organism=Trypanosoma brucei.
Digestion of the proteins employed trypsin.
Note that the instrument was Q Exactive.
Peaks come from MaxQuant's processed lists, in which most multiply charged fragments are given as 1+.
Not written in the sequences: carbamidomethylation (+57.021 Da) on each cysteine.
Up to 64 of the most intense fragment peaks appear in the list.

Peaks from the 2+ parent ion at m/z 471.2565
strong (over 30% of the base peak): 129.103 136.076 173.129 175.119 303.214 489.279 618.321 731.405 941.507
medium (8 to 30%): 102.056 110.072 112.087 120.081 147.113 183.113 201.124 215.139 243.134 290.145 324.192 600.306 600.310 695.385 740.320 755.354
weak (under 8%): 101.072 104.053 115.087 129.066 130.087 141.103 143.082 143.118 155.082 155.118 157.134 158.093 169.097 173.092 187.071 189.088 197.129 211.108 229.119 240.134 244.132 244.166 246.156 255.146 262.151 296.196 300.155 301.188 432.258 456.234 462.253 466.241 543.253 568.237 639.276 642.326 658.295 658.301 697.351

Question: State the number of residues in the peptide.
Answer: Number of residues: 8.

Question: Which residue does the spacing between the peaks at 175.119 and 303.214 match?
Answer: It works out to 128.095, which fits lysine (K) (residue mass 128.095).

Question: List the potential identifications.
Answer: (pyro)-QVLEGEKR
Match confidence: very strong, 99%

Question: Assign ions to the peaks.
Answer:
101.072 imm(Q)
102.056 imm(E)
112.087 imm(R-NH3)
158.093 y1-NH3
175.119 y1
183.113 a2
187.071 int(EG)
211.108 b2
215.139 int(LE-CO)
243.134 int(LE)
296.196 a3
300.155 int(LEG)
303.214 y2
324.192 b3
432.258 y3
462.253 precursor-H2O²⁺
489.279 y4
600.310 y5-H2O
618.321 y5
731.405 y6
941.507 precursor

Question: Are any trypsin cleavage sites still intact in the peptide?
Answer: Yes, 1: after K7.

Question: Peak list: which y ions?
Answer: y1, y2, y3, y4, y5 and y6.

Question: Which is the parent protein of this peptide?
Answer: Retrotransposon hot spot (RHS) protein, putative (3B10.155, Q584M9), residues 476 to 483; it is shared, with other genes numbering 2.